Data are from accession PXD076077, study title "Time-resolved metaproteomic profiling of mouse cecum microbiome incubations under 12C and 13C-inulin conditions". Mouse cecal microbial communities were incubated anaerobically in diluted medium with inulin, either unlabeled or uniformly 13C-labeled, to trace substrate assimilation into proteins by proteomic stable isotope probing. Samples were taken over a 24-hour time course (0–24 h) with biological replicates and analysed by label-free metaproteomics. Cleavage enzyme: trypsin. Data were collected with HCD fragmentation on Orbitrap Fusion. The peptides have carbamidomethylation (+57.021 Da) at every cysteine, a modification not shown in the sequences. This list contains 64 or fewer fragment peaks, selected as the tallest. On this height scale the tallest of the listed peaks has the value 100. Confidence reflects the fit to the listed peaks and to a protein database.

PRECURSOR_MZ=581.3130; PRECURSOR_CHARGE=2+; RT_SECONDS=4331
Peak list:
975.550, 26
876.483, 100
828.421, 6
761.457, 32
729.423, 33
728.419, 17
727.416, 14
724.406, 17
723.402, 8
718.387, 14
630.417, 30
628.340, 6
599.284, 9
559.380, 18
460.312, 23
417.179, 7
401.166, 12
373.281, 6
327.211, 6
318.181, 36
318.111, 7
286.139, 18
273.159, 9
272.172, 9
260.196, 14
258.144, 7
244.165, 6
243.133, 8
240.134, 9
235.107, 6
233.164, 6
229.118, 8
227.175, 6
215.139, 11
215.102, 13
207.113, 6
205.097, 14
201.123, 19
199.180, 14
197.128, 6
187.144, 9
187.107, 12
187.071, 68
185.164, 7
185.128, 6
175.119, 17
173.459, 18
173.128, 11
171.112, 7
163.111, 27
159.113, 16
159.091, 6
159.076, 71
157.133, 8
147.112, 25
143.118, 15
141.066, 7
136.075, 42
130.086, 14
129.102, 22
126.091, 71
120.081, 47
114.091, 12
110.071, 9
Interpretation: DAVDMAVSLLK
Probability correct: 0.99
Mods: none
Monoisotopic mass: 1160.6111 Da
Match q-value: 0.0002
Residues whose order the peaks leave open: D1-A2
Explained peaks: 147.11 = y1, 260.20 = y2, 373.28 = y3, 460.31 = y4, 559.38 = y5, 630.42 = y6, 761.46 = y7, 876.48 = y8, 975.55 = y9, 187.07 = b2, 286.14 = b3, 401.17 = b4, 129.10 = y1-H2O, 130.09 = y1-NH3, 159.08 = a2, 258.14 = a3, 318.11 = int. DMA, 417.18 = int. AVDM